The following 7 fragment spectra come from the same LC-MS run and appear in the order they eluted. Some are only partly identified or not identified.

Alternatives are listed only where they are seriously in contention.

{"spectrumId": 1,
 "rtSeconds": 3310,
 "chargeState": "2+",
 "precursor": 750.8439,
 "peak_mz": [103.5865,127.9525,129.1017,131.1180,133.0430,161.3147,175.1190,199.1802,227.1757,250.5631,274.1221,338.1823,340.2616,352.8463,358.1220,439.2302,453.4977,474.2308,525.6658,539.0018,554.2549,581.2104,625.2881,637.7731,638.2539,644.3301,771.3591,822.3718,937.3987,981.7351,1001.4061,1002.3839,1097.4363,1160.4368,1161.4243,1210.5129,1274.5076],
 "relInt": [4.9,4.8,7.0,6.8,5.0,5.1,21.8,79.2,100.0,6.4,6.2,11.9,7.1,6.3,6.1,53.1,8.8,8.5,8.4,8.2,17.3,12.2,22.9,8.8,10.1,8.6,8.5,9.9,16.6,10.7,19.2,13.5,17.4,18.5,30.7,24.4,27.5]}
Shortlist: {"ILLC[Carbamidomethyl]DNM[Oxidation]AN[Deamidated]TYR": "confident, 98%"}
Calculated monoisotopic mass: 1499.6749 Da
Intensity explained: 76%
Bonds covered: 8 of 11
Marked peaks: y1 (175.1190), y2 (338.1823), y3 (439.2302), y4 (554.2549), y5 (625.2881), y8 (1001.4061), y9 (1161.4243), y9 2+ (581.2104), y10 (1274.5076), y10 2+ (637.7731), b2 (227.1757), b3 (340.2616), y7-CH4SO (822.3718), y8-CH4SO (937.3987), y9-CH4SO (1097.4363), y10-CH4SO (1210.5129), a2 (199.1802), internal LC[Carbamidomethyl] (274.1221), imm(C(cam)) (133.0430)

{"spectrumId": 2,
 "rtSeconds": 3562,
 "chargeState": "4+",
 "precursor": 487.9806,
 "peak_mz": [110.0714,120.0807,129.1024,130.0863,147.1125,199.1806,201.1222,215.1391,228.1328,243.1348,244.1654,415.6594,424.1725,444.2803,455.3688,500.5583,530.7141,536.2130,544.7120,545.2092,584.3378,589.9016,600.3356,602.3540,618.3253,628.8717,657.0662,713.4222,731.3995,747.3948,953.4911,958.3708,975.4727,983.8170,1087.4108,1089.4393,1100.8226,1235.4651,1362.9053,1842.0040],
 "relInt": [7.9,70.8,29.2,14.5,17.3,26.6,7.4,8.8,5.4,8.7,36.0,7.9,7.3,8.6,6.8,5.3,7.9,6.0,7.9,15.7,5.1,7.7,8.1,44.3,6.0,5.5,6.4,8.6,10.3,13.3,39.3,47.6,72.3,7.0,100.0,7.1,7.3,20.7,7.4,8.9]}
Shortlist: {"REEHM[Dioxidation]DQEFISASLPK": "unlikely, 35%", "none of these": "likely, 65%"}
Marked peaks: y1 (147.1125), y2 (244.1654), y4 (444.2803), y6 (602.3540), b6 2+ (415.6594), b7 (958.3708), b8 (1087.4108), y1-H2O (129.1024), y1-NH3 (130.0863), y6-H2O (584.3378), internal IS (201.1222), imm(H) (110.0714), imm(F) (120.0807)

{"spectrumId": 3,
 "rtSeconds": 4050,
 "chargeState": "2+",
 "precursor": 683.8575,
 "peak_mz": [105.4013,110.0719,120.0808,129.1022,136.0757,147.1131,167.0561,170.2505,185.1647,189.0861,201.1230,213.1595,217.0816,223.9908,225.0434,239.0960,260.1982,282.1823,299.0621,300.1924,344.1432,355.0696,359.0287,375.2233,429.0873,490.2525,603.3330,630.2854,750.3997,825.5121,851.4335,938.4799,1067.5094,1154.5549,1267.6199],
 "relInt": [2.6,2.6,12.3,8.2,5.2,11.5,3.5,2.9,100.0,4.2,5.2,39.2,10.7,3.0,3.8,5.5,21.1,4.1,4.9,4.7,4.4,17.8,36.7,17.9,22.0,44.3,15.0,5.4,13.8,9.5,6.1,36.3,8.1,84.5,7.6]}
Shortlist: {"VLSESTFLN[Deamidated]DLK": "confident, 99%"}
Calculated monoisotopic mass: 1365.7028 Da
Intensity explained: 77%
Bonds covered: 10 of 11
Marked peaks: y1 (147.1131), y2 (260.1982), y3 (375.2233), y4 (490.2525), y5 (603.3330), y6 (750.3997), y8 (938.4799), y9 (1067.5094), y10 (1154.5549), y11 (1267.6199), b2 (213.1595), b3 (300.1924), y1-H2O (129.1022), b3-H2O (282.1823), a2 (185.1647), internal ST (189.0861), internal LS (201.1230), internal SE (217.0816), internal LN[Deamidated]D (344.1432), imm(F) (120.0808)

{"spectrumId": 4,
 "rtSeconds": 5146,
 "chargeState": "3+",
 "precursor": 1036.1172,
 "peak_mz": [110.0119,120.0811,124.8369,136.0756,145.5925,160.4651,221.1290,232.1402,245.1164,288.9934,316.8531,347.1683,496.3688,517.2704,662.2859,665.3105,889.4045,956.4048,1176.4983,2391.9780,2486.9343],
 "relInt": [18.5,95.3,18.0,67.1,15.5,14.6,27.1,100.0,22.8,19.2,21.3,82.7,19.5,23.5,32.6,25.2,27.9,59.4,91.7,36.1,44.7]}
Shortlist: {"FYDNLHVLQC[Carbamidomethyl]SGSFDFGYEYM[Oxidation]GLN[Deamidated]GR": "probable, 90%"}
Calculated monoisotopic mass: 3105.3273 Da
Intensity explained: 67%
Bonds covered: 7 of 25
Marked peaks: y2 (232.1402), y3 (347.1683), y5 (517.2704), y8 (956.4048), y10 (1176.4983), y11 2+ (662.2859), b7 (889.4045), imm(F) (120.0811), imm(Y) (136.0756)

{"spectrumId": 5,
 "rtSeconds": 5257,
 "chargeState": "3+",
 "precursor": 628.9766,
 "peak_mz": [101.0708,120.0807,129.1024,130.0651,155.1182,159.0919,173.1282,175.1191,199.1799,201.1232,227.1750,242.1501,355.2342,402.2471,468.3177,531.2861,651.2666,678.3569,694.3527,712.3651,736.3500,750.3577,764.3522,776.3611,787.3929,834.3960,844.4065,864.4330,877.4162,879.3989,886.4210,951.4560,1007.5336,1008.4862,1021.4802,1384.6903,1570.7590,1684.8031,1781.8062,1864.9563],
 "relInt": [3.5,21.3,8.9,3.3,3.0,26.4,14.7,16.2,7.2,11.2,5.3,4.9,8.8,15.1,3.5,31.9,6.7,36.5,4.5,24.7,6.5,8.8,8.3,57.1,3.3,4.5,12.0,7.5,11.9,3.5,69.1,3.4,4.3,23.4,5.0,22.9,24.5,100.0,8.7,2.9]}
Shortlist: {"LSNADQIIGSWFEVQR plus a sodium ion in place of a proton (+21.982 Da), site not determined": "probable, 90%"}
Marked peaks: y1 (175.1191), y3 (402.2471), y4 (531.2861), y5 (678.3569), y6 (864.4330), y7 (951.4560), y8 (1008.4862), y12 2+ (750.3577), y13 (1570.7590), y14 (1684.8031), y15 2+ (886.4210), b2 (201.1232), b6 (651.2666), b7 (764.3522), b10 (1021.4802), y14-NH3 2+ (834.3960), y15-H2O 2+ (877.4162), a2 (173.1282), internal II-CO (199.1799), internal II (227.1750), internal QI (242.1501), internal QII (355.2342), imm(Q) (101.0708), imm(F) (120.0807), imm(W) (159.0919)

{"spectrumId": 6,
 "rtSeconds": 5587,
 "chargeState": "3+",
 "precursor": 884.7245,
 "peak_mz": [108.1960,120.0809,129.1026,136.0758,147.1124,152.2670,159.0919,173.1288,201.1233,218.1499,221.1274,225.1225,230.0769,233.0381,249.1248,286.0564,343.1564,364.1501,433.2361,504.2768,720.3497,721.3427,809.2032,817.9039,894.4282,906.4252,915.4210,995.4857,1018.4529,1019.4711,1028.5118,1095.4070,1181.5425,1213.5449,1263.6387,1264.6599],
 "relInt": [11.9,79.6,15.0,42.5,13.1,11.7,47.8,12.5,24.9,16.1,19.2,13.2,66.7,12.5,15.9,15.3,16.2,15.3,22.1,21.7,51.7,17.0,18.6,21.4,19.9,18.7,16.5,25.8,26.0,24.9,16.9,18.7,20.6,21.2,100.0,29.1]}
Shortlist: {"NDIGEFSDHLEDLFNWSEASQAK": "probable, 90%"}
Calculated monoisotopic mass: 2651.1776 Da
Intensity explained: 43%
Bonds covered: 8 of 22
Marked peaks: y1 (147.1124), y2 (218.1499), y4 (433.2361), y5 (504.2768), y7 (720.3497), y8 (906.4252), b2 (230.0769), b3 (343.1564), y1-H2O (129.1026), y2-NH3 (201.1233), internal EFS (364.1501), imm(F) (120.0809), imm(W) (159.0919)

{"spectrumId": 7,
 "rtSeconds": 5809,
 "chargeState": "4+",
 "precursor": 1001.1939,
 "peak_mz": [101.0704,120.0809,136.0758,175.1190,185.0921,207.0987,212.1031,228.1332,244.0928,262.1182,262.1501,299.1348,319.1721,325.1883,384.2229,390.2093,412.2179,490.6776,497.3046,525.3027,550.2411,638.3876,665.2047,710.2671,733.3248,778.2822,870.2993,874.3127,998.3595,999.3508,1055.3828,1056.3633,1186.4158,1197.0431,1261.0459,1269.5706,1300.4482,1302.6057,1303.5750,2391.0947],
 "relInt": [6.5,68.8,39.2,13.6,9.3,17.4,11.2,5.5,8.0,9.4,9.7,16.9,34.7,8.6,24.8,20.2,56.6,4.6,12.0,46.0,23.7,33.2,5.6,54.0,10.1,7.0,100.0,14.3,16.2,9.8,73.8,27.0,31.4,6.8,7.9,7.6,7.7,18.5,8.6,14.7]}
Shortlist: {"SPNIILSDTDM[Oxidation]DYAVETAHFGLFFNMGQC[Carbamidomethyl]C[Carbamidomethyl]C[Carbamidomethyl]AGSR with an M+1 precursor": "probable, 85%", "none of these": "unlikely, 15%"}
Calculated monoisotopic mass: 3999.6995 Da
Intensity explained: 81%
Bonds covered: 15 of 34
Marked peaks: y1 (175.1190), y2 (262.1501), y3 (319.1721), y4 (390.2093), y5 (550.2411), y6 (710.2671), y7 (870.2993), y8 (998.3595), y9 (1055.3828), y10 (1186.4158), b2 (185.0921), b3 (299.1348), b4 (412.2179), b5 (525.3027), b6 (638.3876), y8-H2O 2+ (490.6776), a4 (384.2229), a5 (497.3046), internal PN (212.1031), internal NI (228.1332), internal FN (262.1182), internal PNI (325.1883), imm(Q) (101.0704), imm(F) (120.0809), imm(Y) (136.0758)

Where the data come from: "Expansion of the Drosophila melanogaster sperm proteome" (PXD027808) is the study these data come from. The biological material was derived from Drosophila melanogaster. Proteins were cut into peptides with trypsin. Mass spectrometer used: Q Exactive.